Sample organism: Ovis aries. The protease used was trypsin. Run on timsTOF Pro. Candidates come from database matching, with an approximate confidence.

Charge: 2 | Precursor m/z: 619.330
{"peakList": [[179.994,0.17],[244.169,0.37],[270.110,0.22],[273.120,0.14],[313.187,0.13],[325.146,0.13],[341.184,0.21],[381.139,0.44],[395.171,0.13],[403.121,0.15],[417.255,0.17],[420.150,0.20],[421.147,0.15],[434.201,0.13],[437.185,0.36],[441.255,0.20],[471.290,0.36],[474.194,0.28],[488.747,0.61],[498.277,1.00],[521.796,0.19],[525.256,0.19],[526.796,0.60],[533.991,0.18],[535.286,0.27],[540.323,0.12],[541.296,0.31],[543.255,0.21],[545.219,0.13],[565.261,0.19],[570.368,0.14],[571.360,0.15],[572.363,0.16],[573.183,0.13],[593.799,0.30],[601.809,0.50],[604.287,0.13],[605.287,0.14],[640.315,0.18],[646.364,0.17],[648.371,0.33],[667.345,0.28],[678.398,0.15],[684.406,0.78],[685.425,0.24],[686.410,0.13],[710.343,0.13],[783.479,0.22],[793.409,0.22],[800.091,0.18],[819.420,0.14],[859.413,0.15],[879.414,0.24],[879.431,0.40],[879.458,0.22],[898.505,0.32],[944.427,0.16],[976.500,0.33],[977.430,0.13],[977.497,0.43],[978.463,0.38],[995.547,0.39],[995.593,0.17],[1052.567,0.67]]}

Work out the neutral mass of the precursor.
Evaluating 2 × (m/z − 1.00728) gives 1236.645 Da.

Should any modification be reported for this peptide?
Negative.

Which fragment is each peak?
244.17 = y2 +PK | 471.29 = y4 +NL | 570.37 = y5 +V | 684.41 = y6 +N | 783.48 = y7 +V | 898.51 = y8 +D | 995.55 = y9 +P | 498.28 = y9²⁺ | 1052.57 = y10 +G | 526.80 = y10²⁺ | 437.19 = b5-H2O | 976.50 = b10-H2O | 270.11 = internal GPD | 313.19 = internal VNV

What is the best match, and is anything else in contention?
1. GQGPDVNVNLPK	confident

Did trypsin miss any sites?
The peptide contains none.

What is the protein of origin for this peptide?
PDZ domain-containing protein (JEQ12_011133, A0A835ZU67), residues 2486 to 2497; it is shared, with other genes numbering 1.

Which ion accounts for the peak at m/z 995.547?
m/z 995.547 is identified as y9, representing the last 9 residues (PDVNVNLPK), charge 1+.

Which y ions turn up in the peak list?
y2, y4, y5, y6, y7, y8, y9 and y10.